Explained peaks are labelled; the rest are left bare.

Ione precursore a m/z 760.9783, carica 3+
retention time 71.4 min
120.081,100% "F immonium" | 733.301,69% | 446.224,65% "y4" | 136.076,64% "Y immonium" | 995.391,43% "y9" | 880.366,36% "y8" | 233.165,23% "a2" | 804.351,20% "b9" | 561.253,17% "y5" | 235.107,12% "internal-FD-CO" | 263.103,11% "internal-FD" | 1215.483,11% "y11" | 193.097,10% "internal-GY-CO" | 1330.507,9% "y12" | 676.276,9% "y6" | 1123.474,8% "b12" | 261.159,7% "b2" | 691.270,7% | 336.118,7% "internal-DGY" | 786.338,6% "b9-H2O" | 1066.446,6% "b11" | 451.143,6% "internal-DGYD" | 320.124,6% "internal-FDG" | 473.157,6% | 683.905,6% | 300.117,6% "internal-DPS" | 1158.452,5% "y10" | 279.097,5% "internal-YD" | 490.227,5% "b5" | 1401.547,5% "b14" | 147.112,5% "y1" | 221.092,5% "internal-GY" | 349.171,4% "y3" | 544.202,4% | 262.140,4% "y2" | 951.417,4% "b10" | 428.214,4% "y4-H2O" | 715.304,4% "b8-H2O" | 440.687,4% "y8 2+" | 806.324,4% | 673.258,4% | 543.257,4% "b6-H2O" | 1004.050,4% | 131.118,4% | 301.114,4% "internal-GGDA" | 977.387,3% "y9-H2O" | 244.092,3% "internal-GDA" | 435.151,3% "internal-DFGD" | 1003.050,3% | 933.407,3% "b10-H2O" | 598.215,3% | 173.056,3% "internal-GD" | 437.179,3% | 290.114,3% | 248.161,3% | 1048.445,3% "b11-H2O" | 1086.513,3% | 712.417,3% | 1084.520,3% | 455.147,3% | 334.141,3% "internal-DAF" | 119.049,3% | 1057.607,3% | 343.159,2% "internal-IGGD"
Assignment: FIGGDAGDAFDGYDFGDDPSDK
Probability: 0.99
Modified residues: none
Elemental formula: C100H133N23O39
Error: -0.0 ppm
Share of listed intensity explained: 80%
Bond coverage: 14 of 21
From protein: Fibrinogen gamma chain (Fgg, P02680)
Position in protein: 307-328
Organism: Rattus norvegicus

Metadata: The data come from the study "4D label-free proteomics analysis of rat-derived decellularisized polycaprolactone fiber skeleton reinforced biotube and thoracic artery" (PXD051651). The analysed material came from Rattus norvegicus. Sample details: material: decellularized polycaprolactone fiber reinforced biotube. Digest: trypsin. Peptides were fragmented with HCD and the spectra were recorded on Orbitrap Fusion.